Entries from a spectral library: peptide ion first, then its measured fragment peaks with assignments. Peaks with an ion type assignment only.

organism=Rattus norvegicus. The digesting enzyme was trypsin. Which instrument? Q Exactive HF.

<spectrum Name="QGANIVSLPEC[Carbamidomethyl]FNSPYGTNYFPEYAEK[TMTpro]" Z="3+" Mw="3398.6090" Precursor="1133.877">
<mz_array>120.081 136.076 186.087 199.108 227.103 243.109 257.124 305.214 354.141 356.193 371.167 387.133 390.165 451.320 456.257 461.202 467.225 484.251 533.236 534.202 566.292 580.363 583.320 648.245 651.400 652.342 670.352 696.299 735.276 765.425 766.412 783.436 814.463 925.495 943.506 1022.548 1040.558 1187.627 1350.691 1464.735 1882.918</mz_array>
<intensity_array>3.4 3.7 2.4 5.1 10.8 2.2 2.3 2.4 6.2 4.4 4.3 5.4 4.6 19.2 3.1 2.1 17.1 3.6 2.5 2.7 4.2 17.2 3.8 5.8 23.1 2.3 3.0 6.9 8.8 3.4 4.0 5.5 23.0 2.3 6.9 4.4 100.0 22.5 4.7 3.0 4.1</intensity_array>
<label>"immonium F" "immonium Y" "b2" "int PE-CO" "int PE" "int GAN" "b3" "tag ion" "b4-NH3" "int GANI" "b4" "int PEC[Carbamidomethyl]" "int PEY" "y1" "a5" "int PEYA" "b5-NH3" "b5" "int PYGTN" "int PEC[Carbamidomethyl]F" "b6-NH3" "y2" "b6" "int PEC[Carbamidomethyl]FN" "y3" "b7-H2O" "b7" "int PYGTNY" "int PEC[Carbamidomethyl]FNS" "b8-H2O" "b8-NH3" "b8" "y4" "y5-H2O" "y5" "y6-H2O" "y6" "y7" "y8" "y9" "y13"</label>
</spectrum>
Confidence in the match: 0.99

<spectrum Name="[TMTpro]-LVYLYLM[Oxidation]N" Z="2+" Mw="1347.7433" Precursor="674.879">
<mz_array>136.076 216.098 249.160 261.127 262.085 263.070 277.155 280.096 305.215 329.182 390.304 393.180 418.298 424.190 489.372 517.367 652.436 680.430 765.519 793.514 928.583 956.578 1069.662</mz_array>
<intensity_array>66.3 15.8 4.1 9.3 4.8 7.0 5.0 33.5 8.7 5.5 8.8 5.2 31.5 2.0 3.7 45.7 8.8 100.0 4.5 54.1 3.8 16.0 3.4</intensity_array>
<label>"immonium Y" "y2-CH4SO" "int YL-CO" "int LM[Oxidation]" "y2-H2O" "y2-NH3" "int YL" "y2" "tag ion" "y3-CH4SO" "a1" "y3" "b1" "int YLM[Oxidation]" "a2" "b2" "a3" "b3" "a4" "b4" "a5" "b5" "b6"</label>
</spectrum>
Confidence in the match: 0.99

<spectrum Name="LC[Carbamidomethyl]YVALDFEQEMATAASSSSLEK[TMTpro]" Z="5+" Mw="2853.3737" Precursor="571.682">
<mz_array>120.081 136.076 274.122 305.214 423.169 437.185 451.320 494.207 508.258 536.254 562.352 579.298 580.362 607.291 693.447 720.375 780.479 835.402 867.510</mz_array>
<intensity_array>85.3 25.8 34.8 15.6 14.5 29.5 100.0 13.5 8.7 12.3 32.4 6.9 81.8 20.2 15.6 8.6 12.6 13.9 6.9</intensity_array>
<label>"immonium F" "immonium Y" "b2" "tag ion" "int C[Carbamidomethyl]YV" "b3" "y1" "int C[Carbamidomethyl]YVA" "a4" "b4" "y2-H2O" "a5" "y2" "b5" "y3" "b6" "y4" "b7" "y5"</label>
</spectrum>
Confidence in the match: 0.99